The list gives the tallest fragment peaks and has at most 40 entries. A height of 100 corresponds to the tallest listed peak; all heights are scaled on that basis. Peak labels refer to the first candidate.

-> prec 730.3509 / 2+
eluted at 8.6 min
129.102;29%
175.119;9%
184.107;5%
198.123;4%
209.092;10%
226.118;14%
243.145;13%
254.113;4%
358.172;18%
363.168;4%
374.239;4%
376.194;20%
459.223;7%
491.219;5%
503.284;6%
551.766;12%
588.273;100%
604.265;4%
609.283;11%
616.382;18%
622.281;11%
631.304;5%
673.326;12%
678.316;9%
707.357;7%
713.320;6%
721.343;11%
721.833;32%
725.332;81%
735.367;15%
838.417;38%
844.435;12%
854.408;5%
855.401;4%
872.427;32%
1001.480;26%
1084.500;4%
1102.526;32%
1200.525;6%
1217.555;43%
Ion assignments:
- y(1) +R, 175.119
- y(3) +NS, 376.194
- y(4) +D, 491.219
- y(5) +P, 588.273
- y(6) +H, 725.332
- y(6)²⁺, 363.168
- y(7) +I, 838.417
- y(8) +Y, 1001.480
- y(9) +T, 1102.526
- y(9)²⁺, 551.766
- y(10) +D, 1217.555
- y(10)²⁺, 609.283
- y(11)²⁺ +K, 673.326
- b(2) +NK, 243.145
- b(3) +D, 358.172
- b(4) +T, 459.223
- b(5) +Y, 622.281
- b(6) +I, 735.367
- b(7) +H, 872.427
- b(9) +PD, 1084.500
- y(10)-NH3, 1200.525
- b(2)-NH3, 226.118
- b(7)-H2O, 854.408
- b(7)-NH3, 855.401
- a(7), 844.435
- prec-H2O²⁺, 721.343
- prec-NH3²⁺, 721.833
Hits:
1. NKDTYIHPDNSR (99%)
Modifications: none; Chemical formula: C61H94N20O22; Monoisotopic mass: 1458.6852 Da; Error: +1.4 ppm; Intensity explained: 84%; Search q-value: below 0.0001; Source protein: Sulfatase (Amuc_0451, B2UNH7); Species: Akkermansia muciniphila; Neutral mass: 1458.687 Da; Order taken from the database: N10-S11

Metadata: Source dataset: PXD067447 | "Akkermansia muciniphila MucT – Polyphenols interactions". Source organism: Akkermansia muciniphila ATCC BAA-835. The sample: strain: MucT (ATCC BAA-835); material: cells; medium: basal medium; treatment: vehicle control; time: 12 h. The digestion used trypsin. MS2 spectra: HCD, acquired on Orbitrap Exploris 480.